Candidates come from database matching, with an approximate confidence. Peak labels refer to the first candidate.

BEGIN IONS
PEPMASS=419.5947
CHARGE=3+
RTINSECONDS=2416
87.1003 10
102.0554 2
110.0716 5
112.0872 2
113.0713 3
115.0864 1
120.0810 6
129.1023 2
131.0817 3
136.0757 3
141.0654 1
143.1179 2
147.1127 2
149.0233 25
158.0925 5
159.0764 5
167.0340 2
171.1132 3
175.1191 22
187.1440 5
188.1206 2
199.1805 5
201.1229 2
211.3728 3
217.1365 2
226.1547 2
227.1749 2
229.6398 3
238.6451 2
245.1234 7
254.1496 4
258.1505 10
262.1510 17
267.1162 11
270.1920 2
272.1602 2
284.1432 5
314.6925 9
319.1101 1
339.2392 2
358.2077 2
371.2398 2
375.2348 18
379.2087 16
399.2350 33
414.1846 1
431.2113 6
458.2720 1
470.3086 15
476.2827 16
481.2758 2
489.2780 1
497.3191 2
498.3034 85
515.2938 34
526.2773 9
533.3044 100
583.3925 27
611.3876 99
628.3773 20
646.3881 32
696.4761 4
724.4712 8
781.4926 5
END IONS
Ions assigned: y1+ (175.1191); y2+ (262.1510); y3+ (375.2348); y3++ (188.1206); y4+ (476.2827); y4++ (238.6451); y5+ (533.3044); y6+ (646.3881); b2+ (270.1920); b3+ (399.2350); b4+ (498.3034); b5+ (611.3876); b6+ (724.4712); b7+ (781.4926); y1-NH3+ (158.0925); y2-NH3+ (245.1234); y3-NH3+ (358.2077); y4-H2O+ (458.2720); y4-H2O++ (229.6398); y5-H2O+ (515.2938); y5-H2O++ (258.1505); y6-H2O+ (628.3773); y6-H2O++ (314.6925); b4-NH3+ (481.2758); a3+ (371.2398); a4+ (470.3086); a5+ (583.3925); a6+ (696.4761); int(GT-CO) (131.0817); int(GT-H2O) (141.0654); int(LG-CO) (143.1179); int(GT) (159.0764); int(LG) (171.1132); int(LL-CO) (199.1805); int(IS) (201.1229); int(LL) (227.1749); int(LGT-H2O) (254.1496); int(LGT) (272.1602); immonium E (102.0554); immonium R-NH3 (112.0872)
Leading candidate: RIEVLLGTISR - uncertain, 50%; alternatively RLEVLLGTISR - uncertain, 50%
I/L variants: identical fragment masses.
Observed mass: 1255.762 Da

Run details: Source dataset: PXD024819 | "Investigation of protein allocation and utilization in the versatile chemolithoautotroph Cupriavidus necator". The sample was prepared from Cupriavidus necator H16. The sample: strain: H16 (DSM 428); genome: GCA_000009285.2; material: whole cells; setting: chemostat steady state; medium: minimal medium, ammonium limitation (fructose carbon source); dilution rate: 0.25 per hour. Digested with trypsin. Instrument and fragmentation method: Q Exactive HF, HCD.